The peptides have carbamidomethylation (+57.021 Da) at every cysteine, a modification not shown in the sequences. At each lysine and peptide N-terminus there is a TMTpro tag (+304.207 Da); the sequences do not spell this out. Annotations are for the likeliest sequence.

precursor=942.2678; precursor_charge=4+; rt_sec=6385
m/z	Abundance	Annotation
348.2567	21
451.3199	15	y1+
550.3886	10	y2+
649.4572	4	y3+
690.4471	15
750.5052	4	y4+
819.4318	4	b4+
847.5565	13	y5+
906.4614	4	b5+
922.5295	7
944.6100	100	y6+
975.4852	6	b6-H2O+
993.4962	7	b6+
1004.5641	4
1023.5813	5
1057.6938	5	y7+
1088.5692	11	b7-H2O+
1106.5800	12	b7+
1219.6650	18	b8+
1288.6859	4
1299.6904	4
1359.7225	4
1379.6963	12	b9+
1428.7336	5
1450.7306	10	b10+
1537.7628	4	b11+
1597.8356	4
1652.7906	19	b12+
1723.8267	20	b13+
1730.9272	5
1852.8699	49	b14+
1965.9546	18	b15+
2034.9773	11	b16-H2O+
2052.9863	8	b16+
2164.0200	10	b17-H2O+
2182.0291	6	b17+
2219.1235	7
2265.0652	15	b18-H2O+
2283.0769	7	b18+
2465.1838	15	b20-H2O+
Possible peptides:
* EHTFSSLLCASDAELSETLSLLLPPTVVK | 99%
Monoisotopic mass: 3765.0407 Da
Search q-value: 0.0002
Measured neutral mass: 3765.042 Da

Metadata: Species sampled: Rattus norvegicus. Experimental condition: material: hippocampus; time: young adult (8 weeks old at start); tmt mix: ethanol gavage and water gavage rats; fraction: 12. Proteins were subjected to digestion with trypsin. Tandem mass spectra were obtained on Q Exactive HF.